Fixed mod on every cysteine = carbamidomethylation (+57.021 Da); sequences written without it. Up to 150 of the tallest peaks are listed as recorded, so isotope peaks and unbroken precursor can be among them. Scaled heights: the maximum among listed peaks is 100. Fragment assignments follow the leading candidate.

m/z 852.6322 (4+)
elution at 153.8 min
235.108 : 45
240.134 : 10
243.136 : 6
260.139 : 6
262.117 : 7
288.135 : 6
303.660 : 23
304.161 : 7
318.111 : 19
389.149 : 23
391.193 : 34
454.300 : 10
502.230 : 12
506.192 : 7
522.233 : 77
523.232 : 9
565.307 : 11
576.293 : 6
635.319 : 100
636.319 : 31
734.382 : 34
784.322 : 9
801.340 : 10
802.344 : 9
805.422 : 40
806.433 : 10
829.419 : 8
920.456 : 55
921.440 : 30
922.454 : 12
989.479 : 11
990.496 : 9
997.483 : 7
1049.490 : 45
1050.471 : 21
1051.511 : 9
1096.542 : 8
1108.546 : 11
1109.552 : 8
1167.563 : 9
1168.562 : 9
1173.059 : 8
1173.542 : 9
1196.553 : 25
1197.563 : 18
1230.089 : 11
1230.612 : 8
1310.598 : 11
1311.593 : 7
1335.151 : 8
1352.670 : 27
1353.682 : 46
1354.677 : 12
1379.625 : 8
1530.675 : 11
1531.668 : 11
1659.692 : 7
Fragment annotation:
ion	m/z
y5	635.319
y4	522.233
y8	920.456
y9	1049.490
int(AY)	235.108
y7	805.422
y3	391.193
y6	734.382
y5 isotope	636.319
y10	1196.553
b4	389.149
b3	318.111
y10 isotope	1197.563
b5	502.230
y13	1530.675
y11	1310.598
y13 isotope	1531.668
b8	801.340
b8-NH3	784.322
y4 isotope	523.232
b12 isotope	1168.562
b12	1167.563
b8 isotope	802.344
b11	1096.542
int(NF)	262.117
b10	997.483
y11 isotope	1311.593
int(TW-CO)	260.139
int(TW)	288.135
What it could be:
#1 GEMALGQNPVVAYMTWEGYNFEDAVIMSER (highly likely, 90%)
PTMs: none | Molecular formula: C150H223N37O48S3 | Theoretical neutral mass: 3406.5308 Da | Mass error: -9.1 ppm | Share of listed intensity explained: 66% | Bonds covered: 17 of 29 | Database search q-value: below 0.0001 | Organism: Streptococcus mutans | Neutral mass: 3406.500 Da | Stretches of unproven order: G1-M3, G6-N8, P9-V10, Y13-E17, G18-Y19, S28-R30

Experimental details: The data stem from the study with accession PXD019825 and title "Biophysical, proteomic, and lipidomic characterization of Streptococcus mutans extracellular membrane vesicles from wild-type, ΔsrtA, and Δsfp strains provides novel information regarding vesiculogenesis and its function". The sample derives from Streptococcus mutans serotype C. Experimental condition: material: cytoplasmic membrane; medium: Terleckyj defined medium; genotype: wild type. The digestion used trypsin. MS instrument: Q Exactive HF.